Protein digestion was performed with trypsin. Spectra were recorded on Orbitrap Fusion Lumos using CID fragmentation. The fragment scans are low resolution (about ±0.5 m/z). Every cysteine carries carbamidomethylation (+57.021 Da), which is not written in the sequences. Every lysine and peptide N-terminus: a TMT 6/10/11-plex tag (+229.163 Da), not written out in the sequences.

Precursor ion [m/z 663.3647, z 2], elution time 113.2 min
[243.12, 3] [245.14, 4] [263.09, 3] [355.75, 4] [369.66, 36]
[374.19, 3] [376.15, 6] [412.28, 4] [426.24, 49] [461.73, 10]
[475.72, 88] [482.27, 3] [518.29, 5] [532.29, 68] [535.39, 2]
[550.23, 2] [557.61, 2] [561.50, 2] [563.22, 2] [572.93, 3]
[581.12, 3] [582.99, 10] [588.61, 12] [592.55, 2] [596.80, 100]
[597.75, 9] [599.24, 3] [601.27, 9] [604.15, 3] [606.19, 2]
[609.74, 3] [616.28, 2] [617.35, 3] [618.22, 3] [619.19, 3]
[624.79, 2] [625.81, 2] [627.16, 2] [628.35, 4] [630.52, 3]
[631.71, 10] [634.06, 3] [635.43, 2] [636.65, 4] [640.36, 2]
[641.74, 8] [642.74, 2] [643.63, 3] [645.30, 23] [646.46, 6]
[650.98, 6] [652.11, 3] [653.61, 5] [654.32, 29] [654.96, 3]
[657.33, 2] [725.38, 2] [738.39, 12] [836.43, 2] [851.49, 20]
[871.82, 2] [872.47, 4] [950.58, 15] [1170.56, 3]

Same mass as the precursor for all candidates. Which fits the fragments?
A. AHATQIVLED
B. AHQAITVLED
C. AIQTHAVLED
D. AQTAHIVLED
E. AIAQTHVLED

Option D.

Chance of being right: 99%
Ion assignments: 596.80 -> b9^2; 475.72 -> b7^2; 532.29 -> b8^2; 426.24 -> b6^2; 369.66 -> b5^2; 654.32 -> precursor-18^2; 851.49 -> b6; 950.58 -> b7; 738.39 -> b5; 601.27 -> b4; 376.15 -> y3; 412.28 -> b2-17; 245.14 -> y2-18; 263.09 -> y2; 725.38 -> y6